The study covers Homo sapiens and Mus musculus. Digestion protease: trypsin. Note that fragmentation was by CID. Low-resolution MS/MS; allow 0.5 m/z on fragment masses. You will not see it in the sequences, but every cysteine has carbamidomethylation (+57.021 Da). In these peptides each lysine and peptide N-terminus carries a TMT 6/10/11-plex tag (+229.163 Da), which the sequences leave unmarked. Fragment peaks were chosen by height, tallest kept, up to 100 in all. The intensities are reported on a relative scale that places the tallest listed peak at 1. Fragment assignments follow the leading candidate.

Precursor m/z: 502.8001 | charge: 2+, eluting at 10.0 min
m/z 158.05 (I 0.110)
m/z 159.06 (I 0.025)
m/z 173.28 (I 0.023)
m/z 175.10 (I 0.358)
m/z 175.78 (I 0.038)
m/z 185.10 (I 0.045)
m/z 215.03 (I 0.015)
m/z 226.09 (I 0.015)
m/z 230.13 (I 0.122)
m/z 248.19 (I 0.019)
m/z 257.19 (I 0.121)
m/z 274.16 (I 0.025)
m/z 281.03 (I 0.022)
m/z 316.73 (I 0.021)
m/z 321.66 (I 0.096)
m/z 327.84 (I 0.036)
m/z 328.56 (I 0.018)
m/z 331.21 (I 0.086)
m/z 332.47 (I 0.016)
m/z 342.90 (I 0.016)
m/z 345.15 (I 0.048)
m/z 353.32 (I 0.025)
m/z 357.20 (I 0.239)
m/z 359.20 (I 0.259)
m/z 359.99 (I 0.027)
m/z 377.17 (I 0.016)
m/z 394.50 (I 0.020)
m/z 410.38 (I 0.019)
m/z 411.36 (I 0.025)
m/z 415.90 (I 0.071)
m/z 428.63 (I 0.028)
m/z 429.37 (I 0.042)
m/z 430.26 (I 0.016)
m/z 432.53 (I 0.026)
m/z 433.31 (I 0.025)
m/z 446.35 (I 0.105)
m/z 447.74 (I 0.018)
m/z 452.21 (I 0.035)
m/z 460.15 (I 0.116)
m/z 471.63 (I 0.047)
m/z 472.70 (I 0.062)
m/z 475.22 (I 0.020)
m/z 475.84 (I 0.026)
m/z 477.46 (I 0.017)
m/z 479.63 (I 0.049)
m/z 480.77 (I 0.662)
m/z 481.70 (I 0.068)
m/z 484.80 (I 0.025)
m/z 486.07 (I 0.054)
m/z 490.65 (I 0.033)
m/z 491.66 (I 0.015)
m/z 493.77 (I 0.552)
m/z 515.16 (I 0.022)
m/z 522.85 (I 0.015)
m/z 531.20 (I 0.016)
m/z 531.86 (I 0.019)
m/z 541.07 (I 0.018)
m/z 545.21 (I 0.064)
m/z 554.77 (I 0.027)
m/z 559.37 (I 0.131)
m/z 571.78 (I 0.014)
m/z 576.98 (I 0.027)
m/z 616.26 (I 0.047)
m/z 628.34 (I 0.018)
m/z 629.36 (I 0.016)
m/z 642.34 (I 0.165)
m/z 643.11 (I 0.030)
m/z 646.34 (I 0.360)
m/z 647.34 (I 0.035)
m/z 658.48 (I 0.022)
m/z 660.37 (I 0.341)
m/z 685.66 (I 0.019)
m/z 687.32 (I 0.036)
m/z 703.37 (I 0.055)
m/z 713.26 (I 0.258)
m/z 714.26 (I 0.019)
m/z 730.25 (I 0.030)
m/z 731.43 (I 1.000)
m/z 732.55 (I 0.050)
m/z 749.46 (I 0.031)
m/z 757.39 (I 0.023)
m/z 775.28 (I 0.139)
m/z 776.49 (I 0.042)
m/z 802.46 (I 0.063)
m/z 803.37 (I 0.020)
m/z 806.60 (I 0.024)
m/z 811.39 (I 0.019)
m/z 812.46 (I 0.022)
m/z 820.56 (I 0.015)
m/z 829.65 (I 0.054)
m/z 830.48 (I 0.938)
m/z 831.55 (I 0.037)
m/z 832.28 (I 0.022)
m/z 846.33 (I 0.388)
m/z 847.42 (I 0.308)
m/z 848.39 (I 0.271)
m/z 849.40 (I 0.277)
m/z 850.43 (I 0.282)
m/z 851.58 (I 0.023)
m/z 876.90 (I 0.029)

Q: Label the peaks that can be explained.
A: 158.05 -> y1-NH3, 175.10 -> y1, 257.19 -> y2-NH3, 274.16 -> y2, 331.21 -> a1, 345.15 -> y3, 359.20 -> b1, 446.35 -> y4, 460.15 -> b2, 493.77 -> precursor-H2O²⁺, 559.37 -> b3, 642.34 -> b4-H2O, 646.34 -> y6, 647.34 -> y6 isotope, 660.37 -> b4, 703.37 -> a5, 731.43 -> b5, 732.55 -> b5 isotope, 802.46 -> a6, 812.46 -> b6-H2O, 830.48 -> b6, 831.55 -> b6 isotope

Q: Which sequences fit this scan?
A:
  ETVTAVR | confident

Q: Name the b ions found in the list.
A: b1, b2, b3, b4, b5 and b6.

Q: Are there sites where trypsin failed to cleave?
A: Zero missed sites.

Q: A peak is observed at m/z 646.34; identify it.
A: The m/z 646.34 peak is y6, meaning the last 6 residues (TVTAVR), charge 1+.